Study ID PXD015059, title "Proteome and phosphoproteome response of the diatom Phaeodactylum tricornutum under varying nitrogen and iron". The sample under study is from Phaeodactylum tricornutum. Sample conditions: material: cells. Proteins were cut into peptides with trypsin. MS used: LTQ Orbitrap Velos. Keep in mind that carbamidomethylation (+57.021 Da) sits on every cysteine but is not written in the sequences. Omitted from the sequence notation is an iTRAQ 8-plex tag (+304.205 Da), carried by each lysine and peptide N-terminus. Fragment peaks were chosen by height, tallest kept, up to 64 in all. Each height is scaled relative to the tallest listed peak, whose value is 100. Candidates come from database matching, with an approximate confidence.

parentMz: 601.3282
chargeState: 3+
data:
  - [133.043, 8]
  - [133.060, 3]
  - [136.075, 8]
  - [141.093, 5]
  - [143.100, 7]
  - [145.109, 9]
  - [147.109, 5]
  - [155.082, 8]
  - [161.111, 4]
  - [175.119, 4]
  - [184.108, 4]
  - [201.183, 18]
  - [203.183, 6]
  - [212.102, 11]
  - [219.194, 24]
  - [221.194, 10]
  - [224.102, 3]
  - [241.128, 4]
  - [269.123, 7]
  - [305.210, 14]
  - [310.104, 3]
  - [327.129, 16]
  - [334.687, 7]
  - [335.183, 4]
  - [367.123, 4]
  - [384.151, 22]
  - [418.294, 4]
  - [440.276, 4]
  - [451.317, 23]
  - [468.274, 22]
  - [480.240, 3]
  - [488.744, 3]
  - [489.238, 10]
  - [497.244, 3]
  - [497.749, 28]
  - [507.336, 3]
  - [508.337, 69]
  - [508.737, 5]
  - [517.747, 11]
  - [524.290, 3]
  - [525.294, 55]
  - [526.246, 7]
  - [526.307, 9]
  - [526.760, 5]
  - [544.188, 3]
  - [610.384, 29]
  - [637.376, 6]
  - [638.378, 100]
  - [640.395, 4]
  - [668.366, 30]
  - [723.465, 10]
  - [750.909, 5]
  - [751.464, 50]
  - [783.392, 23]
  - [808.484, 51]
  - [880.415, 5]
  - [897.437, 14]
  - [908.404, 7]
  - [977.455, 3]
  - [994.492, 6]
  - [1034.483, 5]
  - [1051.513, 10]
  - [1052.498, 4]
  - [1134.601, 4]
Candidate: YGLLGPNDCGK
Confidence in the match: 99%
Next best: none
Mass error: -1.4 ppm
Matched intensity: 79%
Cleavages seen: 10 of 10
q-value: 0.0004
Protein: ABC transporter domain-containing protein (PHATRDRAFT_27838, B7G0T6)
Location: 438-448
Organism: Phaeodactylum tricornutum
Neutral mass: 1800.963 Da
Annotated peaks:
mz,ion
133.043,imm C(cam)
136.075,imm Y
155.082,int GP
184.108,int PN-CO
212.102,int PN
269.123,int GPN
305.210,whole tag
327.129,int PND
334.687,y3^2+
384.151,int GPND
440.276,a1
451.317,y1
468.274,b1
488.744,y6-H2O^2+
489.238,y6-NH3^2+
497.749,y6^2+
508.337,y2
517.747,y7-NH3^2+
525.294,b2
610.384,a3
638.378,b3
668.366,y3
723.465,a4
751.464,b4
783.392,y4
808.484,b5
880.415,y5-NH3
897.437,y5
977.455,y6-NH3
994.492,y6
1034.483,y7-NH3
1051.513,y7
1134.601,b8